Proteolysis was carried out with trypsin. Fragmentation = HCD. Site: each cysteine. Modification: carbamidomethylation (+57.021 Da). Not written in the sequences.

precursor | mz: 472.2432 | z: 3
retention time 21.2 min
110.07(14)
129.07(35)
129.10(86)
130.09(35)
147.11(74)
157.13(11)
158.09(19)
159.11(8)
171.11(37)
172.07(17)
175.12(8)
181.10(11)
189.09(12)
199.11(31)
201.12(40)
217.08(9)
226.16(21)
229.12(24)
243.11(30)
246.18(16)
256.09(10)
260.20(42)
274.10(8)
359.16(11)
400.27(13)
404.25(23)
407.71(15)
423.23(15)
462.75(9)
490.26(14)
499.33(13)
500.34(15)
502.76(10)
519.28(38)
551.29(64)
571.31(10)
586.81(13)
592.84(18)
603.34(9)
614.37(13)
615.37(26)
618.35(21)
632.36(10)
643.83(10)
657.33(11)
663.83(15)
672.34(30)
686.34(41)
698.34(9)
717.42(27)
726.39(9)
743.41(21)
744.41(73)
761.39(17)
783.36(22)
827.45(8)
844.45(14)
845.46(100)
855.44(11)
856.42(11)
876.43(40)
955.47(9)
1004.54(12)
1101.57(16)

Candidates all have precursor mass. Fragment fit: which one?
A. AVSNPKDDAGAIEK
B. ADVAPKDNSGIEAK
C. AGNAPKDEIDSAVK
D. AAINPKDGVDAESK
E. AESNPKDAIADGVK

AGNAPKDEIDSAVK, labeled C. Matched b and y fragment ions: 3 for A, 2 for B, 18 for C, 2 for D and 3 for E.

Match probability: 0.99
Assigned peaks: 129.07 [b2], 129.10 [y1-H2O], 130.09 [y1-NH3], 147.11 [y1], 159.11 [y3 2+], 243.11 [b3], 246.18 [y2], 256.09 [int. DSA-H2O], 274.10 [int. DSA], 404.25 [y4], 502.76 [y9 2+], 519.28 [y5], 551.29 [y10 2+], 586.81 [y11 2+], 632.36 [y6], 643.83 [y12 2+], 663.83 [y13-NH3 2+], 672.34 [y13 2+], 698.34 [int. PKDEID], 761.39 [y7], 783.36 [b8], 876.43 [y8], 1004.54 [y9], 1101.57 [y10]